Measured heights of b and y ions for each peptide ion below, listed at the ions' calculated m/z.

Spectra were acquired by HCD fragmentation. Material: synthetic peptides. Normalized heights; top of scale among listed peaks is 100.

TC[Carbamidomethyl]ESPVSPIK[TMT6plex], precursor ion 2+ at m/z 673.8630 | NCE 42
262.086	52	b2
376.276	92	y1
391.128	11	b3
478.160	4	b4
489.360	17	y2
586.413	100	y3
673.445	66	y4
772.513	8	y5
869.566	22	y6
956.598	5	y7

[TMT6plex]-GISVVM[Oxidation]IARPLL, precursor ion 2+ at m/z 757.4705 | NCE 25
245.186	4	y2
287.192	10	b1
342.239	24	y3
400.276	31	b2
487.308	9	b3
498.340	9	y4
569.377	7	y5
586.376	20	b4
586.855	100	b9²⁺
685.445	11	b5
691.923	39	b11²⁺
829.496	6	y7
832.480	9	b6
928.565	10	y8
945.564	5	b7
1016.601	8	b8
1114.665	17	y10
1172.702	6	b9

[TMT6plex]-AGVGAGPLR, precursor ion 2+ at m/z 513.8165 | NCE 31
175.119	5	y1
301.207	1	b1
457.297	2	b3
513.314	17	y5
514.319	100	b4
570.336	2	y6
585.356	2	b5
642.377	7	b6
726.426	3	y8
852.514	4	b8

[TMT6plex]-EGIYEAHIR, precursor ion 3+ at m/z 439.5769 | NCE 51
175.119	42	y1
213.135	8	y3²⁺
288.203	20	y2
359.213	76	b1
416.234	100	b2
425.262	6	y3
496.299	7	y4
529.318	17	b3
625.342	2	y5
692.382	1	b4

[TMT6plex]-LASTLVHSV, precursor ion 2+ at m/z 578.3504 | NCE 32
118.086	1	y1
205.118	5	y2
342.177	37	y3
343.254	7	b1
414.291	3	b2
441.246	3	y4
476.295	51	b7²⁺
501.323	3	b3
519.811	37	b8²⁺
602.371	18	b4
715.455	64	b5
814.524	100	b6
951.582	1	b7

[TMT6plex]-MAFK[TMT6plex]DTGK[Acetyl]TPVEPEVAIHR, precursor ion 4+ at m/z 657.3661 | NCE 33
175.119	10	y1
312.178	7	y2
361.211	2	b1
411.235	33	y7²⁺
425.262	6	y3
432.248	1	b2
460.597	2	b8³⁺
468.791	4	b4²⁺
475.756	2	y8²⁺
494.279	21	b9³⁺
496.299	16	y4
526.304	15	b5²⁺
526.630	4	b10³⁺
559.653	1	b11³⁺
573.817	6	y10²⁺
576.828	10	b6²⁺
579.316	1	b3
595.367	17	y5
605.339	13	b7²⁺
690.391	56	b8²⁺
724.410	9	y6
732.406	23	y17³⁺
740.915	100	b9²⁺
821.463	75	y7
838.976	14	b11²⁺
903.497	18	b12²⁺
950.505	19	y8
1016.545	1	b14²⁺
1049.574	3	y9
1146.627	7	y10

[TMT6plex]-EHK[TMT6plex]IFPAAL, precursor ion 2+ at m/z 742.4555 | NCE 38
132.102	2	y1
203.139	3	y2
274.176	1	y3
359.213	17	b1
371.229	13	y4
483.810	62	b4²⁺
496.272	9	b2
518.297	5	y5
557.345	100	b5²⁺
563.353	1	y8²⁺
605.871	17	b6²⁺
641.390	45	b7²⁺
676.908	18	b8²⁺
853.530	12	b3
966.614	9	b4
988.639	2	y7
1113.682	8	b5
1125.698	5	y8

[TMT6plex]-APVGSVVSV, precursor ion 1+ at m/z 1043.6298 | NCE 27
301.207	66	b1
304.187	1	y3
398.260	6	b2
497.328	36	b3
547.309	1	y6
554.350	17	b4
641.382	35	b5
740.450	81	b6
743.430	89	y8
839.519	100	b7
926.551	36	b8

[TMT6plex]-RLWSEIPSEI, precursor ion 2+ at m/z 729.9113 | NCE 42
132.102	10	y1
261.145	3	y2
348.177	6	y3
386.271	16	b1
445.229	14	y4
451.258	89	b5²⁺
499.355	3	b2
507.800	17	b6²⁺
556.327	12	b7²⁺
599.843	9	b8²⁺
664.364	2	b9²⁺
685.435	5	b3
772.467	11	b4
901.509	100	b5
1014.593	13	b6

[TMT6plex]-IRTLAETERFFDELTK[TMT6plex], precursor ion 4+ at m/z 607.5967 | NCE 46
239.165	1	y2²⁺
250.181	20	b2²⁺
300.705	7	b3²⁺
343.254	33	b1
357.247	5	b4²⁺
376.276	93	y1
392.766	7	b5²⁺
433.924	11	b9³⁺
477.323	100	y2
482.947	2	b10³⁺
499.355	3	b2
507.811	18	b7²⁺
531.970	4	b11³⁺
570.312	50	b12³⁺
572.332	31	b8²⁺
590.407	33	y3
613.326	12	b13³⁺
642.861	14	y8²⁺
650.383	7	b9²⁺
707.382	3	y9²⁺
713.487	4	b4
719.450	31	y4
723.917	2	b10²⁺
757.906	8	y10²⁺
784.524	3	b5
822.428	5	y11²⁺
834.477	17	y5
854.965	59	b12²⁺
857.946	8	y12²⁺
913.567	9	b6
919.486	11	b13²⁺
965.012	2	y14²⁺
981.545	6	y6
1014.615	3	b7
1026.552	3	b15²⁺
1128.614	7	y7
1143.657	9	b8

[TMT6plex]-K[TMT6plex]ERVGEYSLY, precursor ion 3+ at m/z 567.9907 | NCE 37
182.081	61	y1
294.218	2	b1²⁺
295.165	11	y2
358.739	2	b2²⁺
436.790	4	b3²⁺
514.834	2	b5²⁺
579.356	40	b6²⁺
587.428	3	b1
660.887	33	b7²⁺
704.403	100	b8²⁺
716.471	2	b2
760.945	16	b9²⁺

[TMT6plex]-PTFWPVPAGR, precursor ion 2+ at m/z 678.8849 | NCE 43
175.119	100	y1
232.140	7	y2
303.178	2	y3
327.223	2	b1
400.230	43	y4
428.271	29	b2
499.299	3	y5
575.339	52	b3
596.352	42	y6
761.418	39	b4
782.431	12	y7
858.471	4	b5
929.499	9	y8
957.540	7	b6
1030.547	7	y9

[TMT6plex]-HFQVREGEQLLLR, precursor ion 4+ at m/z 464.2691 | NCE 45
175.119	100	y1
184.118	10	b1²⁺
257.652	1	b2²⁺
288.203	41	y2
321.682	10	b3²⁺
367.229	59	b1
401.287	46	y3
449.266	8	b5²⁺
513.788	6	b6²⁺
514.298	14	b2
514.371	16	y4
542.298	6	b7²⁺
606.820	18	b8²⁺
642.356	12	b3
670.849	4	b9²⁺
741.424	8	b4
771.472	3	y6
828.494	2	y7